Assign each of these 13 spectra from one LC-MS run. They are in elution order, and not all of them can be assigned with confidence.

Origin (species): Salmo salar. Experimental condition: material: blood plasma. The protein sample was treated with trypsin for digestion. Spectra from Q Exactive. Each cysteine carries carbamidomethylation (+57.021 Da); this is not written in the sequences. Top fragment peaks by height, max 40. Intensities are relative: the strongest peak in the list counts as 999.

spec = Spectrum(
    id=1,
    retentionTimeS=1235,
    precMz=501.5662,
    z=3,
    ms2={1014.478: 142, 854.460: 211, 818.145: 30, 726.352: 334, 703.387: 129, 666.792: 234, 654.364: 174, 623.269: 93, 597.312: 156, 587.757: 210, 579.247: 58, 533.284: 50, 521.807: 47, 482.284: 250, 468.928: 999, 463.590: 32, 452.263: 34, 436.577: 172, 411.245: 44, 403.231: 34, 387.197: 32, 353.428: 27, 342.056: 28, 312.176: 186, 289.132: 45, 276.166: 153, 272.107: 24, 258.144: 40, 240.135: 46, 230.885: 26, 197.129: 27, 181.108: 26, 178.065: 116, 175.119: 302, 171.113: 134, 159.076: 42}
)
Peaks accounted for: 175.12: y1 +R | 312.18: y2 +H | 411.25: y3 +V | 482.28: y4 +A | 597.31: y5 +D | 726.35: y6 +E | 1014.48: y8 +CK | 587.76: y9^2+ +C | 623.27: y10^2+ +A | 666.79: y11^2+ +S | 171.11: b2 +GL | 258.14: b3 +S | 579.25: y9-17^2+ | 240.14: b3-18 | 159.08: int(SA) | 289.13: int(CK)
Interpretation: GLSACCKEDAVHR - 0.99
Mods: only the fixed ones; Chemical formula: C59H99N21O21S2; Matched intensity: 49%

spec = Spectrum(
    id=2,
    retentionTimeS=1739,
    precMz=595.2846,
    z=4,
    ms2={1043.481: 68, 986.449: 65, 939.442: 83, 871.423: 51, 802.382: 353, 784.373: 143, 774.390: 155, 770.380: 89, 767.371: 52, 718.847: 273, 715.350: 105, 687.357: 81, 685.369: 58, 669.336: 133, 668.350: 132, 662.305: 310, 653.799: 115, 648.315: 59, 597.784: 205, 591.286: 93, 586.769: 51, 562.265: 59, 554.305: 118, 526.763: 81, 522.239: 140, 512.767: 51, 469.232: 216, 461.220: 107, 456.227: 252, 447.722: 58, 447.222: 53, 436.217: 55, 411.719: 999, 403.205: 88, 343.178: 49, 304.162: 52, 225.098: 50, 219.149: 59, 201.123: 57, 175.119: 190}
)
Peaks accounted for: 175.12: y1 +R | 304.16: y2 +E | 685.37: y5 +PRQ | 411.72: y6^2+ +H | 469.23: y7^2+ +D | 562.27: y9^2+ +AD | 597.78: y10^2+ +A | 662.31: y11^2+ +E | 718.85: y12^2+ +L | 715.35: b7 | 802.38: b8 +S | 939.44: b9 +H | 526.76: b10^2+ +L | 591.29: b11^2+ +E | 668.35: y5-17 | 403.21: y6-17^2+ | 784.37: b8-18 | 461.22: b9-18^2+ | 687.36: a7 | 774.39: a8 | 225.10: int(SH)
Interpretation: ADRPGFASHLEAADDHPRQER at M+3 - 0.90
Mods: none; Chemical formula: C99H151N35O34; Matched intensity: 71%

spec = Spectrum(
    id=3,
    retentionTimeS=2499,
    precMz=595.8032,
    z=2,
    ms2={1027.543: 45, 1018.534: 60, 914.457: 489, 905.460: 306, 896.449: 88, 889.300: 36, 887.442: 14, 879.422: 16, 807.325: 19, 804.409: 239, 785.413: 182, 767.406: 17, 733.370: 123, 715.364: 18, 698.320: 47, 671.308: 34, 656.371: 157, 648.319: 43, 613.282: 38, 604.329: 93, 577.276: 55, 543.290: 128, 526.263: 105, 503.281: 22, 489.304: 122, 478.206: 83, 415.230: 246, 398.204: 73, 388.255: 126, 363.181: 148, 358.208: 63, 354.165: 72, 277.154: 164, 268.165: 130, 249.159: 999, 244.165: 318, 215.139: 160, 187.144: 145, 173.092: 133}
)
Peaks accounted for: 244.17: y2 +PK | 358.21: y3 +N | 415.23: y4 +G | 543.29: y5 +Q | 656.37: y6 +L | 785.41: y7 +E | 914.46: y8 +E | 1027.54: y9 +I | 277.15: b2 +YI | 648.32: b5 +EEL | 398.20: y4-17 | 526.26: y5-17 | 767.41: y7-18 | 896.45: y8-18 | 249.16: a2
Interpretation: YIEELQGNPK - 0.99
Mods: none; Chemical formula: C53H83N13O18; Matched intensity: 58%

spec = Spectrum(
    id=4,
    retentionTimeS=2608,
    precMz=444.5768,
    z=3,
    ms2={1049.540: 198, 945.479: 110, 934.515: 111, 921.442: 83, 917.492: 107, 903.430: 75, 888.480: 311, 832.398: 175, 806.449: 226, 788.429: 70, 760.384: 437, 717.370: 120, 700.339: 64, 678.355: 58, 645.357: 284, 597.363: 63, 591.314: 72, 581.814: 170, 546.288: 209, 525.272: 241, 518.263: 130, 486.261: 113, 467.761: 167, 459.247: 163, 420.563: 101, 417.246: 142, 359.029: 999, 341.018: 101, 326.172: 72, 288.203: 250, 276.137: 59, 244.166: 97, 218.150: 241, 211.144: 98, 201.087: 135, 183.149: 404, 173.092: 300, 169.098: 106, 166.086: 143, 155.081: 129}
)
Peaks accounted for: 218.15: y2 +AK | 806.45: y7 | 934.52: y8 +Q | 467.76: y8^2+ | 1049.54: y9 +D | 581.81: y10^2+ +I | 420.56: y11^3+ +P | 169.10: b2 +AP | 525.27: b5 +IDQ | 917.49: y8-17 | 459.25: y8-17^2+ | 326.17: int(PID)
Interpretation: APIDQGFRVEAK at M+1 - 0.90
Mods: none; Chemical formula: C59H95N17O18; Matched intensity: 27%

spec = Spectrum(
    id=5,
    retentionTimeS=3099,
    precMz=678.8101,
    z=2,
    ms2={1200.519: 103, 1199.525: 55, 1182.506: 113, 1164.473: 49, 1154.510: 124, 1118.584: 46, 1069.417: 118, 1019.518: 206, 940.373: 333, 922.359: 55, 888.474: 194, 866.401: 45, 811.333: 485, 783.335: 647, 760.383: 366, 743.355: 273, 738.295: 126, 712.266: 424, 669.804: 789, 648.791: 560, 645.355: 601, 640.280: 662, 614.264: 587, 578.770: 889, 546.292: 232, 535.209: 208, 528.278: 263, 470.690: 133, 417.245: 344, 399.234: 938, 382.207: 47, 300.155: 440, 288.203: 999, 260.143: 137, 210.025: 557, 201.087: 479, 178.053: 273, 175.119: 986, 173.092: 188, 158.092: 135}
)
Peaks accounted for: 175.12: y1 +R | 288.20: y2 +L | 417.25: y3 +E | 546.29: y4 +E | 645.36: y5 +V | 760.38: y6 +D | 888.47: y7 +K | 1019.52: y8 +M | 1118.58: y9 +V | 712.27: b6 | 811.33: b7 +V | 940.37: b8 +E | 470.69: b8^2+ | 1069.42: b9 +E | 535.21: b9^2+ | 1182.51: b10 +L | 158.09: y1-17 | 399.23: y3-18 | 528.28: y4-18 | 743.36: y6-17 | 922.36: b8-18 | 783.34: a7 | 1154.51: a10 | 669.80: parent-18^2+ | 260.14: int(MK)
Interpretation: AEVMKDVEELR with a calcium ion in place of two protons (+37.947 Da) (unlocalised) - 0.90

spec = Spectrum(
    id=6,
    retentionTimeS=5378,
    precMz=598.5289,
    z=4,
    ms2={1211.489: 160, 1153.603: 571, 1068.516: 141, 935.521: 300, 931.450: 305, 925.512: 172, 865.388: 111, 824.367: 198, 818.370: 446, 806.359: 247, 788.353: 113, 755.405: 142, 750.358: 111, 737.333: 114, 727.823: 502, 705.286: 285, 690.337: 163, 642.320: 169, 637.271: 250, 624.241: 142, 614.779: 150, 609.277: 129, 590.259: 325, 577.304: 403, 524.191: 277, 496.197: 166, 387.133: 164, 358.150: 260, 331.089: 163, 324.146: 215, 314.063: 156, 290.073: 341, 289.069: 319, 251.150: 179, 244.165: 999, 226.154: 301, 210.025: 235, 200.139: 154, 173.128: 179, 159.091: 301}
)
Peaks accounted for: 244.17: y2 +PK | 590.26: y5 +CGE | 705.29: y6 +D | 818.37: y7 +I | 931.45: y8 +I | 1068.52: y9 +H | 614.78: y10^2+ +C | 727.82: y12^2+ +PE | 737.33: b6 | 824.37: b7 +S | 226.15: y2-18 | 806.36: b7-18 | 251.15: int(HL) | 324.15: int(WH) | 387.13: int(PEC) | 524.19: int(PECH) | 637.27: int(PECHI) | 750.36: int(PECHII) | 159.09: immonium W
Interpretation: N(+0.98)GQWHLSLPECHIIDCGEPK - 0.95
Mods: deamidation on N1; Chemical formula: C103H155N29O33S2; Matched intensity: 55%

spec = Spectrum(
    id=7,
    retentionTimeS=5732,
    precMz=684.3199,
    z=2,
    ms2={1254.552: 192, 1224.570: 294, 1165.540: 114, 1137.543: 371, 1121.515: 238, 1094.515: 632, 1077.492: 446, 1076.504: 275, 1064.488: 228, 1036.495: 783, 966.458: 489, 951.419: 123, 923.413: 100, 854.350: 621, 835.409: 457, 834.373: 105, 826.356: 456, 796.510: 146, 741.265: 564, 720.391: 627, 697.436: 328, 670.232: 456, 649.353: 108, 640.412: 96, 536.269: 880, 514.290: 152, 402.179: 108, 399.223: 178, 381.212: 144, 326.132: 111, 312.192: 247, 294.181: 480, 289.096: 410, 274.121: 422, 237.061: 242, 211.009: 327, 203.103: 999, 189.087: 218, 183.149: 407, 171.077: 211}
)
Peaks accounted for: 203.10: y2 +SP | 514.29: y5 +PIT | 835.41: y8 +D(+21.98)AI | 966.46: y9 +M | 1094.52: y10 +Q | 1254.55: y11 +C | 274.12: b2 +IC | 402.18: b3 +Q | 670.23: b5 +MD(+21.98) | 741.27: b6 +A | 854.35: b7 +I | 951.42: b8 +P | 1064.49: b9 +I | 1165.54: b10 +T | 399.22: y4-18 | 1076.50: y10-18 | 1077.49: y10-17 | 826.36: a7 | 923.41: a8 | 1036.50: a9 | 1137.54: a10 | 171.08: int(TS-18) | 189.09: int(TS) | 289.10: int(CQ) | 294.18: int(PIT-18) | 312.19: int(PIT)
Interpretation: ICQMDAIPITSP with a sodium ion in place of a proton (+21.982 Da) (unlocalised) - 0.90

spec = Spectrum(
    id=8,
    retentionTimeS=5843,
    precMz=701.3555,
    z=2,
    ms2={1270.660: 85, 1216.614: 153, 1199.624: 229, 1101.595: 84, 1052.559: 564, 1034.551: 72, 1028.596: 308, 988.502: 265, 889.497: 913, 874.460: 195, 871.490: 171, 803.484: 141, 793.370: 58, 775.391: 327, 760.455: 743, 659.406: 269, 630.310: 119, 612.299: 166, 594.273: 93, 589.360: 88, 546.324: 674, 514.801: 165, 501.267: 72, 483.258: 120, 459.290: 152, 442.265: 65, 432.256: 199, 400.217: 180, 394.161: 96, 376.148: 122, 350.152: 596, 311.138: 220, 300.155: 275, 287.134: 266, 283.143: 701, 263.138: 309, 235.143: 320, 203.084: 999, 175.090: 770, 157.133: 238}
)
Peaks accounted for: 459.29: y4 | 546.32: y5 +S | 659.41: y6 +I | 760.46: y7 +T | 889.50: y8 +E | 1052.56: y9 +Y | 1199.62: y10 +F | 1270.66: y11 +A | 203.08: b2 +MA | 350.15: b3 +F | 442.27: y4-17 | 871.49: y8-18 | 1034.55: y9-18 | 175.09: a2 | 283.14: int(FY-28) | 287.13: int(SQA) | 311.14: int(FY) | 376.15: int(YET-18) | 394.16: int(YET) | 400.22: int(ISQA)
Interpretation: MAFYETISQAIK - 0.99
Mods: none; Chemical formula: C64H100N14O19S; Matched intensity: 68%

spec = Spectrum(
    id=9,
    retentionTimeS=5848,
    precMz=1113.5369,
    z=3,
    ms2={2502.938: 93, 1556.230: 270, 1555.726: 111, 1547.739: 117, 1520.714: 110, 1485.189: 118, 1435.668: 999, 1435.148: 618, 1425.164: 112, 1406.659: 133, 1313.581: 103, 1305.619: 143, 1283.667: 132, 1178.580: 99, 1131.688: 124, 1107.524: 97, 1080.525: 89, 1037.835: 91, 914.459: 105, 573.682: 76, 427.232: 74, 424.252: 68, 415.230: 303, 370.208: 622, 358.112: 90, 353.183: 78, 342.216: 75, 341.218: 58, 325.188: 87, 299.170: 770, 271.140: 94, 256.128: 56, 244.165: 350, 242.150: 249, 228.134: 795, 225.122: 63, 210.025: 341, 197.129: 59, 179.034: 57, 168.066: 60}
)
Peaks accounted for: 244.17: y2 +PK | 415.23: y4 +GN | 914.46: y8 | 1305.62: y11 +DYI | 1435.67: y27^2+ | 1485.19: y28^2+ +V | 1520.71: y29^2+ +A | 1556.23: y30^2+ +A | 228.13: b2 +VQ | 299.17: b3 +A | 370.21: b4 +A | 353.18: b4-17 | 342.22: a4 | 1107.52: parent-18^3+ | 242.15: int(LQ) | 271.14: int(QAA) | 325.19: int(AVGP)
Interpretation: VQAAVGPMTESLGQGQGQAAKDYIEELQGNPK with an aluminium ion in place of three protons (+23.958 Da) (unlocalised) - 0.40

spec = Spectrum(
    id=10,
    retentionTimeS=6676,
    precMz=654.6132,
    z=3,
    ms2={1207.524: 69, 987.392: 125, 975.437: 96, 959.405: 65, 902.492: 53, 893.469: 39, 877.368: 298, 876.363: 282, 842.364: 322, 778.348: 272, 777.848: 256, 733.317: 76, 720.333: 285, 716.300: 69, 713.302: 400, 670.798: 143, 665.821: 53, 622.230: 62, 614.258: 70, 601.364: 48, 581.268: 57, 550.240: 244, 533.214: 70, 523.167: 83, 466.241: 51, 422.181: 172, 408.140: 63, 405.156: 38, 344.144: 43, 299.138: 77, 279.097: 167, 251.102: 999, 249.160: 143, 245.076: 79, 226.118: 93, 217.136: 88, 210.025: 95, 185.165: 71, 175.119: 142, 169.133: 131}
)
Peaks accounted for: 175.12: y1 +R | 422.18: y3 +CS | 550.24: y4 +Q | 713.30: y5 +Y | 876.36: y6 +Y | 975.44: y7 +V | 614.26: y9^2+ +TE(+21.98) | 670.80: y10^2+ +I | 720.33: y11^2+ +V | 777.85: y12^2+ +D | 842.36: y13^2+ +E | 279.10: b2 +DY | 408.14: b3 +E | 523.17: b4 +D | 622.23: b5 +V | 987.39: b8 +ITE(+21.98) | 405.16: y3-17 | 533.21: y4-17 | 251.10: a2 | 245.08: int(ED) | 344.14: int(EDV) | 778.35: y12^2+ isotope | 877.37: y6 isotope
Interpretation: DYEDVITEVYYQCSR and a sodium ion in place of a proton (+21.982 Da), position not fixed by the fragments - 0.90

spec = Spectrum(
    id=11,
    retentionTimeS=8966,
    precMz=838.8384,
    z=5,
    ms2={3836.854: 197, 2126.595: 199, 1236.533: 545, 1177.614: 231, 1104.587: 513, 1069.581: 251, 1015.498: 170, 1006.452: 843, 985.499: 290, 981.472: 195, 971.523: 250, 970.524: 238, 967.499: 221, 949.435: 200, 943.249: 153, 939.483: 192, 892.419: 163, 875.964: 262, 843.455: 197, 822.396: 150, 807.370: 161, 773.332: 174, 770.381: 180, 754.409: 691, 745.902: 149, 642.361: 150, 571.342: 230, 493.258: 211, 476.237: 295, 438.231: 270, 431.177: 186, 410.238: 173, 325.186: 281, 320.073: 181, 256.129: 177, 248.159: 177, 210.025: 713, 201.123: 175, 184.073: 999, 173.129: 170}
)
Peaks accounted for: 476.24: y4 | 892.42: y8 | 949.44: y9 +G | 1006.45: y10 +G | 1236.53: y12 +TE | 985.50: b8 | 493.26: b8^2+ | 875.96: b15^2+ | 1177.61: b20^2+ | 967.50: b8-18 | 325.19: int(PNI)
Interpretation: KEHITQTFPNINDLVKQSIFISVSVLTEGGGEMVEAEK at M+2 - 0.30; alternatively KEHITQTFPNIN(+0.98)DLVKQSIFISVSVLTEGGGEMVEAEK at M+1 - 0.15; alternatively KEHITQTFPN(+0.98)INDLVKQSIFISVSVLTEGGGEMVEAEK at M+1 - 0.10

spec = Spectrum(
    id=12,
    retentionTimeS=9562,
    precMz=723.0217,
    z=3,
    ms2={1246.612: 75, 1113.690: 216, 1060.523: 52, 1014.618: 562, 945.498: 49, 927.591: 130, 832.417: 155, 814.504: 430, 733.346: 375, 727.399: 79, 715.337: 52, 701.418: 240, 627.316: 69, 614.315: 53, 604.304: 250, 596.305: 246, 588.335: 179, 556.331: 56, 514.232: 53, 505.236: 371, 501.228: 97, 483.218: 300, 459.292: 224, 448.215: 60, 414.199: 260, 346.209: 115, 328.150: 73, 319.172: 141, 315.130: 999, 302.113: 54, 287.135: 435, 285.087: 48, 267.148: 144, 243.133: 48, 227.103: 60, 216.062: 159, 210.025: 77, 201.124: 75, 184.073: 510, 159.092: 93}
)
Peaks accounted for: 319.17: y3 +SGR | 448.22: y4 +E | 505.24: y5 +G | 604.30: y6 +V | 733.35: y7 +E | 832.42: y8 +V | 945.50: y9 +L | 1060.52: y10 +D | 1246.61: y11 +W | 715.34: y7-18 | 267.15: a2 | 328.15: int(PET) | 514.23: int(PETW) | 627.32: int(PETWI) | 159.09: immonium W
Interpretation: FFPETWIWDLVEVGESGR - 0.99
Mods: none; Chemical formula: C103H143N23O29; Matched intensity: 26%

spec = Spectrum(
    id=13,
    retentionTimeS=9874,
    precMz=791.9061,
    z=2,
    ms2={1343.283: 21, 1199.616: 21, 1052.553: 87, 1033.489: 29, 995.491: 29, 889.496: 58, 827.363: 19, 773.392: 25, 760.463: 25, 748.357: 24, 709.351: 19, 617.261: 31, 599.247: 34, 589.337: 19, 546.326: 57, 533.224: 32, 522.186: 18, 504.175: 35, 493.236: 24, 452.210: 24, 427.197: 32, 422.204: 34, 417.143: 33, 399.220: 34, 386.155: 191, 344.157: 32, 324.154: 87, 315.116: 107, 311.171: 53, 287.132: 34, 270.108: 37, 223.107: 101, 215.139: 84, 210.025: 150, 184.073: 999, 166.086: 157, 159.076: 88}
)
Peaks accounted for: 166.09: y1 +F | 223.11: y2 +G | 324.15: y3 +T | 522.19: b5 | 748.36: b7 +IL | 1033.49: b10 +DIG | 589.34: y6-18 | 270.11: b3-18 | 417.14: b4-18 | 504.18: b5-18 | 617.26: b6-18 | 159.08: a2 | 399.22: int(LDIG)
Interpretation: DATM(+15.99)SILDIGLLTGF - 0.90
Mods: oxidation on M4; Chemical formula: C70H115N15O24S; Matched intensity: 24%